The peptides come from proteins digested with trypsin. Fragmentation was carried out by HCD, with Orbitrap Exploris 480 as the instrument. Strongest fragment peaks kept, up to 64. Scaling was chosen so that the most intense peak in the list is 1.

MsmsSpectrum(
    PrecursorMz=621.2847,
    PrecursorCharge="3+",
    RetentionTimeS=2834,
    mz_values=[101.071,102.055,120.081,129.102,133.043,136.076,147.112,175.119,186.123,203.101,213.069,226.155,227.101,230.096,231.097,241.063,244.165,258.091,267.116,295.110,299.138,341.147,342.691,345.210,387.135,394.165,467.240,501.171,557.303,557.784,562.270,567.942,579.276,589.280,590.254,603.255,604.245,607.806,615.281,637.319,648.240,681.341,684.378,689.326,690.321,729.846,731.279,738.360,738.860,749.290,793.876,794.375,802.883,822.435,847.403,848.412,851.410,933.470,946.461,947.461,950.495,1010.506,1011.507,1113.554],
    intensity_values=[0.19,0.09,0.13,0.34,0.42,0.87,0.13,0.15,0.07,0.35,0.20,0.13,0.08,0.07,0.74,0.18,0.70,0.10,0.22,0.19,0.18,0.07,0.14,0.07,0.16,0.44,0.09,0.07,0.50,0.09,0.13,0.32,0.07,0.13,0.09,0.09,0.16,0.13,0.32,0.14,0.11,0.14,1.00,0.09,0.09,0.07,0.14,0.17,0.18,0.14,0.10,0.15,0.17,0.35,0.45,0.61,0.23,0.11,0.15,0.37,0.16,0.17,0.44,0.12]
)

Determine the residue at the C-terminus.
Lysine [K].

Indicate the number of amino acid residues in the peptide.
It has 15 residues.

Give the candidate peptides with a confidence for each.
C(+57.02)PENFTYQGKEYTPK (0.99)

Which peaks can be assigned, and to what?
101.071 (immonium Q), 102.055 (immonium E), 120.081 (immonium F), 129.102 (y1-18), 133.043 (a1), 136.076 (immonium Y), 147.112 (y1), 226.155 (y2-18), 230.096 (a2), 244.165 (y2), 258.091 (b2), 341.147 (PEN internal), 345.210 (y3), 387.135 (b3), 467.240 (y8-17^2), 501.171 (b4), 567.942 (y14^3), 607.806 (y10^2), 615.281 (prec-18^3), 637.319 (y5), 648.240 (b5), 681.341 (y11^2), 729.846 (y12-17^2), 731.279 (b6-18), 738.360 (y12^2), 738.860 (y12^2 iso1), 749.290 (b6), 793.876 (y13-18^2), 794.375 (y13-17^2), 802.883 (y13^2), 822.435 (y7), 851.410 (y14^2), 933.470 (y8-17), 950.495 (y8), 1113.554 (y9)